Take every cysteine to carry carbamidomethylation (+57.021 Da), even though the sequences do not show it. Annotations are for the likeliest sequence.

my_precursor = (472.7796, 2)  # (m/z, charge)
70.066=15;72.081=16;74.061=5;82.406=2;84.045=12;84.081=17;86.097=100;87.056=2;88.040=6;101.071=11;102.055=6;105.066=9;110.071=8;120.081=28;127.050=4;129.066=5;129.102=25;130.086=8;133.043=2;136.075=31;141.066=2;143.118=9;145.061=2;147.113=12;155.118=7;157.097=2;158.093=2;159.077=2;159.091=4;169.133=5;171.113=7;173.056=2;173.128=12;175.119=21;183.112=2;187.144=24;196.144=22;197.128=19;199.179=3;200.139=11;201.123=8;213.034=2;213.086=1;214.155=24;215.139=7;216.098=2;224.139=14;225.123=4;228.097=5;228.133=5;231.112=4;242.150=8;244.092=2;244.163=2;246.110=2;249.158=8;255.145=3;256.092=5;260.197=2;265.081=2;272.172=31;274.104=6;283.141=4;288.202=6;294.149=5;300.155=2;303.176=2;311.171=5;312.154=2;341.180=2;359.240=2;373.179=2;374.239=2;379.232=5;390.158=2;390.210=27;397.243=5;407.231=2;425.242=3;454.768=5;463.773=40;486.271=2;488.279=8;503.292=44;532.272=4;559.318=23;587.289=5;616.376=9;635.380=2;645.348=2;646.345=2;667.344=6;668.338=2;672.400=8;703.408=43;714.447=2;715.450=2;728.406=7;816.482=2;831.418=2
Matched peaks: y1 +R 175.12; y2 +Q 303.18; y3 +S 390.21; y4 +L 503.29; y5 +I 616.38; y6 +S 703.41; b2 +QL 242.15; y1-NH3 158.09; y3-NH3 373.18; y4-NH3 486.27; b2-H2O 224.14; b2-NH3 225.12; b3-H2O 311.17; b3-NH3 312.15; b4-NH3 425.24; a1 101.07; a2 214.16; parent-H2O^2 463.77; imm. Q-NH3 84.05; imm. L/I 86.10
Possible sequences: {"QLSILSQR": "almost certain, 99%"}
PTMs: none
Intensity explained: 40%
Cleavages seen: 6 of 7
Protein's organism: Nasonia vitripennis
Measured neutral mass: 943.545 Da
Order not shown by the fragments: Q1-L2

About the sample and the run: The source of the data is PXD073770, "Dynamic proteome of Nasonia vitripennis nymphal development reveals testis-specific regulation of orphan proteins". Derived from Nasonia vitripennis. Proteins were cut into peptides with trypsin. Spectra from Q Exactive HF.